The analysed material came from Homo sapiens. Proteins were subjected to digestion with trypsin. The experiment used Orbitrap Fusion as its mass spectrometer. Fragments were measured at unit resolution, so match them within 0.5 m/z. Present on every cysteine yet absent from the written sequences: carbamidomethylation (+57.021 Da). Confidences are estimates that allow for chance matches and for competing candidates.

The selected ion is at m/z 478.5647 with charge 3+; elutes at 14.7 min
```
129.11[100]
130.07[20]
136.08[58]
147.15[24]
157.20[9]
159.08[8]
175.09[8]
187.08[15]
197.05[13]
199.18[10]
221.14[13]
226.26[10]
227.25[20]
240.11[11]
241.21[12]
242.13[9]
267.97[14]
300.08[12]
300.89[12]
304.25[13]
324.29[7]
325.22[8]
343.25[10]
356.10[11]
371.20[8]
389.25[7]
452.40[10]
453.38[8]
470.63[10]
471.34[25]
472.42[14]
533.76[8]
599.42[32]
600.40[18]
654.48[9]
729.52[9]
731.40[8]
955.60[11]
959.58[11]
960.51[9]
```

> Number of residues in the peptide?
Residue count: 12.

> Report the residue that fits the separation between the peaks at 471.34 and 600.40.
The step is 129.06; glutamate (E) has residue mass 129.04 and matches it.

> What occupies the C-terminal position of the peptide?
Lysine, K.

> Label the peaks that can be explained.
147.15 y1 +K | 471.34 y4 +PKV | 600.40 y5 +E | 729.52 y6 +E | 955.60 y8 +PE | 221.14 b2 +YG | 240.11 b4++ +EE | 129.11 y1-H2O | 533.76 y9-H2O++ | 136.08 imm(Y)

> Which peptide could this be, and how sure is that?
YGEEPEEEPKVK
Reliability: 0.99
Also possible: none in contention